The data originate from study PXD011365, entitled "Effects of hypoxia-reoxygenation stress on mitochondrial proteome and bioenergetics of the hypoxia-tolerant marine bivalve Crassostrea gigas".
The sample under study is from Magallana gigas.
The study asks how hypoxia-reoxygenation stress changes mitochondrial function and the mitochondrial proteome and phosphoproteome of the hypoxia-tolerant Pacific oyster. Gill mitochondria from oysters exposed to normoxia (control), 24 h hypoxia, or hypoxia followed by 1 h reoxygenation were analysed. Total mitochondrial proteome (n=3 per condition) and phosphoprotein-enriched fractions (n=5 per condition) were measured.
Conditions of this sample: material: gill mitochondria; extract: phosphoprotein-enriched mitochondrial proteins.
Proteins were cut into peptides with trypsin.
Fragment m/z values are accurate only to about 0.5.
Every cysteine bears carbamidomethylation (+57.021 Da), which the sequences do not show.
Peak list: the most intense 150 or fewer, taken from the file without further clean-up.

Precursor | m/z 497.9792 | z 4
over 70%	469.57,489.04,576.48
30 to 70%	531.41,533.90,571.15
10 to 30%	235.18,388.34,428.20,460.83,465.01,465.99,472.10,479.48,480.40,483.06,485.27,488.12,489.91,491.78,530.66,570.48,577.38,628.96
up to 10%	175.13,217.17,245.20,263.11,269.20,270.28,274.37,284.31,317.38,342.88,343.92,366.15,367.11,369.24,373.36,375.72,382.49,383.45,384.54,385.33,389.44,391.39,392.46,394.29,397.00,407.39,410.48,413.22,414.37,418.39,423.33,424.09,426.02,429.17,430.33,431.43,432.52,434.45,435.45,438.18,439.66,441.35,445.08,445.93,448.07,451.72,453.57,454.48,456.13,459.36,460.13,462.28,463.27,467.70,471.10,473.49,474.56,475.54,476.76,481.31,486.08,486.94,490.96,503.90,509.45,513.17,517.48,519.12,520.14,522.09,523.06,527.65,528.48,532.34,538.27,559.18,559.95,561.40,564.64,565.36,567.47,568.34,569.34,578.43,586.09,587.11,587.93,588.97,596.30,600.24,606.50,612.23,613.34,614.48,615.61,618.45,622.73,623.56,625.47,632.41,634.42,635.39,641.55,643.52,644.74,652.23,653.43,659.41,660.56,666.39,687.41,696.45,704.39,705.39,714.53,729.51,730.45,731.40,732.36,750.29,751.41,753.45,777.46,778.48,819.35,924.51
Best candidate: DFQHREDNKDQGMNVR
Conf.: 99%
Not ruled out: none close
Calculated mass: 1987.8919 Da
Precursor mass error: -2.1 ppm
Cleavages seen: 9 of 15
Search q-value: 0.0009
Order taken from the database: D1-F2, R5-D7, N8-K9, G12-M13, N14-V15
Explained peaks: 576.48: y5 or y14^3, 533.90: y13^3, 531.41: y9^2, 488.12: y12^3, 472.10: b11^3, 235.18: a2, 388.34: y3, 175.13: y1, 819.35: y7, 704.39: y6, 263.11: b2, 705.39: y6 M+1